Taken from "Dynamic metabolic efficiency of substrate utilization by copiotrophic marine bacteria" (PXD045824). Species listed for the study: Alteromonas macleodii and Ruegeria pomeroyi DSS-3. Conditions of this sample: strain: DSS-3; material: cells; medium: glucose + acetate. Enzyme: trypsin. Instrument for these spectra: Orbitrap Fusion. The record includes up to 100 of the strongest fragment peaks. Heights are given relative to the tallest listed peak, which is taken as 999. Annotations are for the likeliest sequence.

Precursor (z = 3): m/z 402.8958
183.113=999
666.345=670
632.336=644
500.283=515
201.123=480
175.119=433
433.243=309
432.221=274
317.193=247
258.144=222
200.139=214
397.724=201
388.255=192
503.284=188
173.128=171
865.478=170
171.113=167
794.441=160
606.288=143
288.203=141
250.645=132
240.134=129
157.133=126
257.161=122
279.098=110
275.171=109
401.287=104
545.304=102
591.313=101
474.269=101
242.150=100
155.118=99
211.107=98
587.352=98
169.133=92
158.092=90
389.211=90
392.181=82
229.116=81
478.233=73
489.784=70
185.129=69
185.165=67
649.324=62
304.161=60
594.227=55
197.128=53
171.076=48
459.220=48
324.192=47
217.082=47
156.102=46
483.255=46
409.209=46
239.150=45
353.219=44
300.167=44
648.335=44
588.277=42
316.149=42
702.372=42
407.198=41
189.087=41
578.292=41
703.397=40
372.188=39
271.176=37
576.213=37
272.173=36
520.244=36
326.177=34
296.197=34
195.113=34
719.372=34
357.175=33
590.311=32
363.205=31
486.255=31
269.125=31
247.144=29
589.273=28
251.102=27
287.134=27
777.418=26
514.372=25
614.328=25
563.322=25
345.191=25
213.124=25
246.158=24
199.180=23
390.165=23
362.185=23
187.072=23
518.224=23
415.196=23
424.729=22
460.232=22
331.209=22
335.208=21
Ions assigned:
| m/z | ion |
|---|---|
| 275.171 | y2 +QK |
| 388.255 | y3 +L |
| 503.284 | y4 +D |
| 666.345 | y5 +Y |
| 794.441 | y6 +K |
| 397.724 | y6^2 |
| 865.478 | y7 +A |
| 433.243 | y7^2 |
| 489.784 | y8^2 +I |
| 229.116 | b2 +EV |
| 257.161 | y2-H2O |
| 258.144 | y2-NH3 |
| 486.255 | y4-NH3 |
| 648.335 | y5-H2O |
| 649.324 | y5-NH3 |
| 777.418 | y6-NH3 |
| 389.211 | y6-NH3^2 |
| 424.729 | y7-NH3^2 |
| 211.107 | b2-H2O |
| 324.192 | b3-H2O |
| 201.123 | a2 |
| 357.175 | DLQ internal |
| 363.205 | AKY internal |
| 392.181 | YDL internal |
| 520.244 | YDLQ internal |
Sequence: EVIAKYDLQK
Reliability: secure, 99%
Error: -0.0 ppm; Backbone bonds with an ion: 7 of 9; From protein: Electron transfer flavoprotein-ubiquinone oxidoreductase (SPO0316, Q5LXA0); Position in protein: 194-203; Organism: Ruegeria pomeroyi; Observed mass: 1205.666 Da; Order not shown by the fragments: E1-V2, Q9-K10
Apparently also in the isolation window: GISLDAAR (2+), giving b2 171.113, y1 175.119, y2 246.158, y3 317.193, y4 432.221, y5 545.304, y6 632.336